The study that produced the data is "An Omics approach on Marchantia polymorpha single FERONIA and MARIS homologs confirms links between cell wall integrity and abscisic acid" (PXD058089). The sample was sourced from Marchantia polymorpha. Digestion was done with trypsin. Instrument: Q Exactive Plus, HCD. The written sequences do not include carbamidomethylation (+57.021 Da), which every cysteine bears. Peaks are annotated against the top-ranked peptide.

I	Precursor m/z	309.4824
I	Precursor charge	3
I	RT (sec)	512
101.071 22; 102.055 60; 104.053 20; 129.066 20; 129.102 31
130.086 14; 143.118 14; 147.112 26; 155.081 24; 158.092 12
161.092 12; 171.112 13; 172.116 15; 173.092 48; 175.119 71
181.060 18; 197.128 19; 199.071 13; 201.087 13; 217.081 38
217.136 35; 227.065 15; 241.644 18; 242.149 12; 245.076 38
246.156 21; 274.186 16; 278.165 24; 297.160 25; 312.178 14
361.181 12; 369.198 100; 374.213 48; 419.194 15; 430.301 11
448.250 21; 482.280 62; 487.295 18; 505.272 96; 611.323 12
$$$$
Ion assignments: 102.055 immonium E, 158.092 y1-NH3+, 173.092 a2+, 175.119 y1+, 201.087 b2+, 241.644 y4++, 297.160 y5-H2O++, 312.178 y2+, 369.198 y3+, 419.194 y7-H2O++, 482.280 y4+, 611.323 y5+
What it could be: {"AEDELGHR": "confident"}
Calculated monoisotopic mass: 925.4254 Da | Error: +0.0 ppm | Matched intensity: 40% | Backbone bonds with an ion: 6 of 7 | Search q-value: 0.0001 | Precursor neutral mass: 925.425 Da | Residues whose order the peaks leave open: A1-E2